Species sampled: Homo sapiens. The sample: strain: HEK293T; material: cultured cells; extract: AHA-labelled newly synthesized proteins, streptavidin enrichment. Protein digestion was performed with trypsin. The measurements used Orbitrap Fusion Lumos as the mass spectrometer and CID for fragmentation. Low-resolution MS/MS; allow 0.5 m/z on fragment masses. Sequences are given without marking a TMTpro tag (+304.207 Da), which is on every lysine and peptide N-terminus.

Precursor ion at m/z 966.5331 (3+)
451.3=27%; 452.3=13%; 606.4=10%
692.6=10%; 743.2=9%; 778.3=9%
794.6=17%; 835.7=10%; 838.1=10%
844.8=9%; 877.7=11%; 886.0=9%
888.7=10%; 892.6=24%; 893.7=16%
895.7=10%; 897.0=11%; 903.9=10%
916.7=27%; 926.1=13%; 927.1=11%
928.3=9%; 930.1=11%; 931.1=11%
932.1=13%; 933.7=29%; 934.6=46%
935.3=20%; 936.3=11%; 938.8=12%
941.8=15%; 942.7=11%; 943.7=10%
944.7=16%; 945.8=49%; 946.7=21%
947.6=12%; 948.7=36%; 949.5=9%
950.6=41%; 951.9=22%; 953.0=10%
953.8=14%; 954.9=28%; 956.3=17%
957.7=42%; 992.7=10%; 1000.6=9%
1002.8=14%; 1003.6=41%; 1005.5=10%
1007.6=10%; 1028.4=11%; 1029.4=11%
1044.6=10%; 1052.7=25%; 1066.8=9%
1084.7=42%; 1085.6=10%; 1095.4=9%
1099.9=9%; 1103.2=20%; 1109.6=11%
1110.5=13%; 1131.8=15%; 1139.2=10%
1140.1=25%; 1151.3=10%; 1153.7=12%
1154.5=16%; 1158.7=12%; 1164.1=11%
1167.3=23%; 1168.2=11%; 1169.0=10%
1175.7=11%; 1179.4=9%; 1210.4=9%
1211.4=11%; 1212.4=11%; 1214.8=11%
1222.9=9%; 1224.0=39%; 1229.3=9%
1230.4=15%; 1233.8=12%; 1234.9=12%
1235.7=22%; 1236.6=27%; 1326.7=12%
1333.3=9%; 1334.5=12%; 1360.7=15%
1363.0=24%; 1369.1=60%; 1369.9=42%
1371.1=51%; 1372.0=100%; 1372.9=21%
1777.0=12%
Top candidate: FLNDTEELAVARPEDTVGALK isolated at M+1
Chance of being right: 0.90
Share of listed intensity explained: 16%
Bond coverage: 10 of 20
Protein match: Transmembrane and ubiquitin-like domain-containing protein 2 (TMUB2, Q71RG4)
Species: Homo sapiens
Precursor neutral mass: 2896.577 Da (M+1 peak)
Peak labels: b14^2 at 945.8 | b20^2 at 1224.0 | y1 at 451.3 | y6 at 892.6 | b19^2 at 1167.3 | b17^2 at 1103.2 | b4 at 794.6 | y6 iso1 at 893.7 | b18^2 at 1131.8 | b7 at 1153.7 | y9 at 1233.8 | y18^2 at 1109.6 | y7 at 1007.6 | y4 at 692.6